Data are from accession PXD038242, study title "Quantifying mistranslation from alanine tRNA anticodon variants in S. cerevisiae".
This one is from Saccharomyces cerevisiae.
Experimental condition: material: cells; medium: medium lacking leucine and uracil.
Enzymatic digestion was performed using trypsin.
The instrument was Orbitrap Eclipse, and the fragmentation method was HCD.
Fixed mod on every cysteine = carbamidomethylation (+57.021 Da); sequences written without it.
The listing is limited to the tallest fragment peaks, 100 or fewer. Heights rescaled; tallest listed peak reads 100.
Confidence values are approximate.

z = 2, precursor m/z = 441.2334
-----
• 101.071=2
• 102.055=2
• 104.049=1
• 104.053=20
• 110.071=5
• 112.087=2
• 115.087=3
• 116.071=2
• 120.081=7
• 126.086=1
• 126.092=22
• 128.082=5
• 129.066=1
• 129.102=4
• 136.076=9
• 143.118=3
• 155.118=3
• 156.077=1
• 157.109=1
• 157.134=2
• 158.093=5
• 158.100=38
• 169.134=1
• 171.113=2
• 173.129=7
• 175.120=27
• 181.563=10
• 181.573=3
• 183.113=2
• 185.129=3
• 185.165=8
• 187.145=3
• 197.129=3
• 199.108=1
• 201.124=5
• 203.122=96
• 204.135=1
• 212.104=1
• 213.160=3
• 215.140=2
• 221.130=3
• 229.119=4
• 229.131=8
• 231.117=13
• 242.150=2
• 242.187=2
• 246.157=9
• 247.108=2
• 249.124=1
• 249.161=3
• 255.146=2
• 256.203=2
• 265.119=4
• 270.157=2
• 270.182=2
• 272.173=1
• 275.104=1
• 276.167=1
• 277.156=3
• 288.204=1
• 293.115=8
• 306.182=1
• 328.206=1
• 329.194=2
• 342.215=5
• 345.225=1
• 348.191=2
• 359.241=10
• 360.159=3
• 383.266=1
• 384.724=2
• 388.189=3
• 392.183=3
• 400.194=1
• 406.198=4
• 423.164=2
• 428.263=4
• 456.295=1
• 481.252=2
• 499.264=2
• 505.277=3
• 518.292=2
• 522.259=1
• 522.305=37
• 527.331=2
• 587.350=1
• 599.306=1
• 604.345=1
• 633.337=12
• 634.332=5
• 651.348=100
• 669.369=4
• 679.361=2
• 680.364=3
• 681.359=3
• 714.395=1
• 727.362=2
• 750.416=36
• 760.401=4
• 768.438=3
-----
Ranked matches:
  MVEYLAR (0.99)
Chemical formula: C39H64N10O11S
Theoretical neutral mass: 880.4477 Da
Cleavages seen: 6 of 6
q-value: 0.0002
Protein match: ERAD-associated E3 ubiquitin-protein ligase DOA10 (SSM4, P40318)
Protein's organism: Saccharomyces cerevisiae
Assignments:
- imm E, 102.06
- imm M, 104.05
- imm R-NH3, 112.09
- imm Y, 136.08
- y1-H2O, 157.11
- int LA-CO, 157.13
- y1-NH3, 158.09
- y1, 175.12
- int LA, 185.13
- int VE-CO, 201.12
- a2, 203.12
- int VE, 229.12
- y2-NH3, 229.13
- b2, 231.12
- y2, 246.16
- int YL-CO, 249.16
- int EY-CO, 265.12
- int EY-H2O, 275.10
- int YL, 277.16
- int EY, 293.12
- y3-NH3, 342.22
- int YLA, 348.19
- y3, 359.24
- b3, 360.16
- int EYL-H2O, 388.19
- int VEY, 392.18
- int EYL, 406.20
- y4-NH3, 505.28
- y4, 522.31
- y5-H2O, 633.34
- y5, 651.35
- y6, 750.42